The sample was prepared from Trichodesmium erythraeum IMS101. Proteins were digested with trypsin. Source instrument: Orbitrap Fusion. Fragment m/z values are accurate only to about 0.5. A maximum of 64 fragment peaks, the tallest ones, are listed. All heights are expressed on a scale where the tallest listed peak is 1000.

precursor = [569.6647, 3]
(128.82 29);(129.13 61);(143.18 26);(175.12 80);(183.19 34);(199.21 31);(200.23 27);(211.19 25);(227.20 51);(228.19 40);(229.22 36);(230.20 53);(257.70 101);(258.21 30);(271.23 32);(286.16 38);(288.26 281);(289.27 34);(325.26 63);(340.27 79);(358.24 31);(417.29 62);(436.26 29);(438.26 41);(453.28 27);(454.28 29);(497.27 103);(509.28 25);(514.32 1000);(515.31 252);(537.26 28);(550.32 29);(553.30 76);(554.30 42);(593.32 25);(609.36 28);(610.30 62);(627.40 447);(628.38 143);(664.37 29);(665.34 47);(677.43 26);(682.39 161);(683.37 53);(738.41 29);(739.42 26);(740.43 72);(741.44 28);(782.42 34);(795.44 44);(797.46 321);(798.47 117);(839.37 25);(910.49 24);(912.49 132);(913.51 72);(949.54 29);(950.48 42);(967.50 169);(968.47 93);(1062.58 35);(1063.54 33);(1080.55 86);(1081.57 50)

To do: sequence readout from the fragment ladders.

The 3+ precursor at m/z 569.6647 corresponds to a neutral mass of 1705.972 Da.

y-ion series, C-terminus onward, starting at 19.018 (water plus a proton):
y1 175.12: +156.10 = R
y2 288.26: +113.14 = L/I
y3 417.29: +129.03 = E
y4 514.32: +97.03 = P
y5 627.40: +113.08 = L/I
y6 740.43: +113.03 = L/I
y7 797.46: +57.03 = G
y8 912.49: +115.03 = D
From the final y ion to the full peptide (MH+): 794.49 = an open gap

Series: b; read from: N-terminus; start: a proton (1.007):
b 129.13: +128.12 = a gap that may be K/Q, or A + G (this step gives no order)
b 230.20: +101.07 = T
b 358.24: +128.04 = K/Q
b 682.39: +324.15 = an open gap
b 795.44: +113.05 = L/I
b 910.49: +115.05 = D
b 967.50: +57.01 = G
b 1080.55: +113.05 = L/I

The steps fix <128.12>T(K/Q)<324.15>LDGLLPELR, where a mass stands for residues that they leave open. I and L are not distinguished.

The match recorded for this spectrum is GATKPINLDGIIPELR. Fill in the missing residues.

GA weighs 128.059, for the gap of 128.12.
PIN weighs 324.180, for the gap of 324.15.
Whole peptide: calculated 1705.973 Da, measured 1705.972.

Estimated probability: 99%
Interpreted peaks: {"514.32": "y(4)", "627.40": "y(5)", "797.46": "y(7)", "288.26": "y(2)", "515.31": "y(4) 13C", "967.50": "b(10)", "682.39": "b(7)", "628.38": "y(5) 13C", "912.49": "y(8)", "798.47": "y(7) 13C", "497.27": "y(4)-NH3", "257.70": "y(4)++", "968.47": "b(10) 13C", "1080.55": "b(11)", "175.12": "y(1)", "340.27": "b(4)-H2O", "740.43": "y(6)", "913.51": "y(8) 13C", "417.29": "y(3)", "129.13": "b(2)", "683.37": "b(7) 13C", "230.20": "b(3)", "1081.57": "b(11) 13C", "665.34": "b(7)-NH3", "795.44": "b(8)", "950.48": "b(10)-NH3", "438.26": "b(5)-NH3", "1062.58": "b(11)-H2O", "358.24": "b(4)", "550.32": "b(6)-H2O", "949.54": "b(10)-H2O", "664.37": "b(7)-H2O", "609.36": "y(5)-H2O", "741.44": "y(6) 13C", "910.49": "b(9)"}